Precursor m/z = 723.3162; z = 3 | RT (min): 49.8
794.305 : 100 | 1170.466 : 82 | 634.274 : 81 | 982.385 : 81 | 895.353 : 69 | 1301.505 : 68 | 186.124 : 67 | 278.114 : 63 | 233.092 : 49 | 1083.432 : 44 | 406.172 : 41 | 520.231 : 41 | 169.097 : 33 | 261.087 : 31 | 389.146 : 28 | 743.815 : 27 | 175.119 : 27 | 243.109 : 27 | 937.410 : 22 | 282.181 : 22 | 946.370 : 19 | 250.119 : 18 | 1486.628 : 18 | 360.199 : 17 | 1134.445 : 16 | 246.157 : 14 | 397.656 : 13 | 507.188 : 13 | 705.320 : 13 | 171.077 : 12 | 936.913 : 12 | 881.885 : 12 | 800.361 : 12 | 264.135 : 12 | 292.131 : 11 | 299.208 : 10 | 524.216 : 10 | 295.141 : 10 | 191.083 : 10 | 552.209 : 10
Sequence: YNQYLK(cam)MSTSTC(cam)NC(cam)NAR [probable, 90%]
Formula: C87H138N28O31S3; Precursor error: +1.0 ppm; Residues the ladder does not order: Y1-N2
Ion assignments: 175.119 y1, 243.109 int(NQ), 246.157 y2, 250.119 a2, 261.087 b2-NH3, 264.135 int(QY-CO), 278.114 b2, 292.131 int(QY), 299.208 int(LK(cam)), 360.199 y3, 389.146 b3-NH3, 397.656 y6++, 406.172 b3, 520.231 y4, 552.209 b4-NH3, 634.274 y5, 743.815 y12++, 794.305 y6, 800.361 y13++, 881.885 y14++, 895.353 y7, 936.913 y15-H2O++, 937.410 y15-NH3++, 982.385 y8, 1083.432 y9, 1170.466 y10, 1301.505 y11, 1486.628 y12

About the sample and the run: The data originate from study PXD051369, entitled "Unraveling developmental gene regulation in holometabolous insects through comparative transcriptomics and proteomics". Species: Bombyx mori. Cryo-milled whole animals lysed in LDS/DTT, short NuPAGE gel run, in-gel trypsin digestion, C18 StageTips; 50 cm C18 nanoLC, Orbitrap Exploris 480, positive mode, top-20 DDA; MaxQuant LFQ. Experimental condition: material: whole animal; time: egg, freshly laid (white); stage: egg. Proteolysis: trypsin. Acquired on Orbitrap Exploris 480 with HCD.